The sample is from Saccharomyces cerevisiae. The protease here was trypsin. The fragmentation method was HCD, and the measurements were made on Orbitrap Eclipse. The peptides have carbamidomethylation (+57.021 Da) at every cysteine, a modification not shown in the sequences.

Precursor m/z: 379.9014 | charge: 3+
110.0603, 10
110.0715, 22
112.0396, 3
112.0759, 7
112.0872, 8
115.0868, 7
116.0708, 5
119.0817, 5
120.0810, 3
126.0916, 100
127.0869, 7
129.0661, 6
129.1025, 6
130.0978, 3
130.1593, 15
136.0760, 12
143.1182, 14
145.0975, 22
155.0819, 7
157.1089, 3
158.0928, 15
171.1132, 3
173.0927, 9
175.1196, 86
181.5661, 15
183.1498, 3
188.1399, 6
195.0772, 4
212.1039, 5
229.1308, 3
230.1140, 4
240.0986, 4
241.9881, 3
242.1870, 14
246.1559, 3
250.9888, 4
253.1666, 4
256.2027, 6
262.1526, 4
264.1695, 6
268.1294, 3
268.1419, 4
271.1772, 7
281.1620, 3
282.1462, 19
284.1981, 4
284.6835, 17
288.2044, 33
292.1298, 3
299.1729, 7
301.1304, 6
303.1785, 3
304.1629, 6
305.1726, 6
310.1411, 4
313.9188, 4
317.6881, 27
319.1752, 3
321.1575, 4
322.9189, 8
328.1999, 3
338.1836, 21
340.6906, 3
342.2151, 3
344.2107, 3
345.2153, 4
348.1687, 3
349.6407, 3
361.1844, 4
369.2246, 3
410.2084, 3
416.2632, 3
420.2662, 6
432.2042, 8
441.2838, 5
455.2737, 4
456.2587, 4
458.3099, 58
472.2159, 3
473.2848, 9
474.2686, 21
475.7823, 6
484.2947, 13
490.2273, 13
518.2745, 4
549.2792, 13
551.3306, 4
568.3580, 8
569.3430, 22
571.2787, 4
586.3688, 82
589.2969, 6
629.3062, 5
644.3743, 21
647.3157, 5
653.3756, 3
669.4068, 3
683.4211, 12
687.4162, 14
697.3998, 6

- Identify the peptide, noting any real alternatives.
  QRGILPK(ac)QR (confident)

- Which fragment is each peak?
  112.0872 = imm. R-NH3 | 126.0916 = imm. K(ac)-NH3 | 143.1182 = imm. K(ac) | 157.1089 = y1-H2O+ | 158.0928 = y1-NH3+ | 175.1196 = y1+ | 268.1419 = b2-NH3+ | 284.6835 = b5++ | 303.1785 = y2+ | 342.2151 = y5++ | 455.2737 = b4+ | 456.2587 = y3-NH3+ | 473.2848 = y3+ | 551.3306 = b5-NH3+ | 568.3580 = b5+ | 683.4211 = y5+